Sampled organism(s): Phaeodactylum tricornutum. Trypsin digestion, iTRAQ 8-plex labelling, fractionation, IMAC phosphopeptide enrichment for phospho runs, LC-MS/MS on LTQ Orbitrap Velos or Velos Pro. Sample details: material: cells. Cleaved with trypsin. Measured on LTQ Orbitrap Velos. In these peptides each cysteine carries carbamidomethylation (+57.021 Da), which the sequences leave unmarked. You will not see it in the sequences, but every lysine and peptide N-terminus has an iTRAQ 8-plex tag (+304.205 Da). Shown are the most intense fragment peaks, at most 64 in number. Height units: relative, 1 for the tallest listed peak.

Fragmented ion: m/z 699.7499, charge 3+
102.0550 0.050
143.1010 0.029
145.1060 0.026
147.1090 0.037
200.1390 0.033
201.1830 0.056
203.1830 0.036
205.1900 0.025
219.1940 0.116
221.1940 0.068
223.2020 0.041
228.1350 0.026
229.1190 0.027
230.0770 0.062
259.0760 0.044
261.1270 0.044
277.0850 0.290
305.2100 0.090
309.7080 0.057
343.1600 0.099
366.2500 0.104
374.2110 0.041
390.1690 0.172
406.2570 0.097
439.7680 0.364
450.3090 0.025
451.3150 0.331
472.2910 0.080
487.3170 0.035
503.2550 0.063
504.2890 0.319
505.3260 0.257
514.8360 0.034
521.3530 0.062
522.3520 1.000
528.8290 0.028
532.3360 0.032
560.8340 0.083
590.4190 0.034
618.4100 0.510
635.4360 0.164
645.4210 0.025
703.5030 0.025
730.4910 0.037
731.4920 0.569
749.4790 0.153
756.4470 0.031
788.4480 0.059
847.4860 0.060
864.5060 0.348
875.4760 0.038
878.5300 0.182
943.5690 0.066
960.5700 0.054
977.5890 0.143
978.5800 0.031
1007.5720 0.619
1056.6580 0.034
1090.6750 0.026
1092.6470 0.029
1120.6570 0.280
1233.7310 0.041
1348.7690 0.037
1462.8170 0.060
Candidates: {"TVLIM[+15.9949]ELIN[+0.9840]NIAK": "98%"}
PTMs: oxidation on M5 and deamidation on N9
Elemental formula: C80[13C]14H165N21[15N]2O27S
Monoisotopic mass: 2096.2376 Da
Explained intensity: 78%
From protein: ATP synthase subunit beta, chloroplastic (atpB, A0T0D2)
Residues: 163-175
Taxon: Phaeodactylum tricornutum
Measured neutral mass: 2096.228 Da
Assigned peaks: 102.0550 (E immonium) | 200.1390 (internal NI-CO) | 228.1350 (internal NI) | 229.1190 (internal IN[+0.9840]) | 230.0770 (internal N[+0.9840]N) | 259.0760 (internal M[+15.9949]E-H2O) | 261.1270 (internal IM[+15.9949]) | 277.0850 (internal M[+15.9949]E) | 305.2100 (whole tag) | 309.7080 (y3-NH3(2+)) | 343.1600 (internal IN[+0.9840]N) | 374.2110 (internal LIM[+15.9949]) | 390.1690 (internal IM[+15.9949]E) | 406.2570 (b1) | 451.3150 (y1) | 487.3170 (b2-H2O) | 503.2550 (internal LIM[+15.9949]E) | 505.3260 (b2) | 522.3520 (y2) | 590.4190 (a3) | 618.4100 (b3) | 635.4360 (y3) | 703.5030 (a4) | 731.4920 (b4) | 749.4790 (y4) | 788.4480 (y11-NH3(2+)) | 847.4860 (y5-NH3) | 864.5060 (y5) | 878.5300 (b5) | 943.5690 (b6-CH4SO) | 960.5700 (y6-NH3) | 977.5890 (y6) | 1007.5720 (b6) | 1056.6580 (b7-CH4SO) | 1090.6750 (y7) | 1120.6570 (b7) | 1233.7310 (b8) | 1348.7690 (b9) | 1462.8170 (b10)